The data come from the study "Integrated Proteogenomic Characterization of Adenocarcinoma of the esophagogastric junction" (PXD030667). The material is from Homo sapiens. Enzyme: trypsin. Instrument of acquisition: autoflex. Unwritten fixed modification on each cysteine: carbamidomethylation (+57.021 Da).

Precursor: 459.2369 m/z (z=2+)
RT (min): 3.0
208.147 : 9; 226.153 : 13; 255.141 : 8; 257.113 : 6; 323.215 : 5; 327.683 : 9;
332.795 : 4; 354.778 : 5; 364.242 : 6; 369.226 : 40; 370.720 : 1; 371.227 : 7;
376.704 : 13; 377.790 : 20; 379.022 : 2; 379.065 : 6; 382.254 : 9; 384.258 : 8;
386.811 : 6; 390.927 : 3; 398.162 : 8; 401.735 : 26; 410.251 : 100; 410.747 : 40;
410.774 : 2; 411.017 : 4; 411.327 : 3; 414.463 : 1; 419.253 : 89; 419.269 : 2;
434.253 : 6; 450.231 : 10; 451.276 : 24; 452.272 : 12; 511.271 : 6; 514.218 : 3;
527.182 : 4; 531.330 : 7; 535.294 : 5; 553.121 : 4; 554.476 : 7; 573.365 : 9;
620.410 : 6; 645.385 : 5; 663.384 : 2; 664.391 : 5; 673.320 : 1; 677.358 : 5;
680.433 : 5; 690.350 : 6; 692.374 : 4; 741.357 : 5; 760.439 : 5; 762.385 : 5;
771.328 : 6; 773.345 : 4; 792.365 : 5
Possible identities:
#1 KPRS[Phospho]PPR - 0.90
Mods: phosphorylation on S4; Theoretical neutral mass: 916.4644 Da; Intensity explained: 36%; Backbone bonds with an ion: 3 of 6
Fragment assignments:
410.251  prec-98(2+)
369.226  y3
451.276  b4-98
226.153  b2
450.231  prec-18(2+)
208.147  b2-18
382.254  b3
255.141  y2-17
364.242  b3-18
645.385  b6-98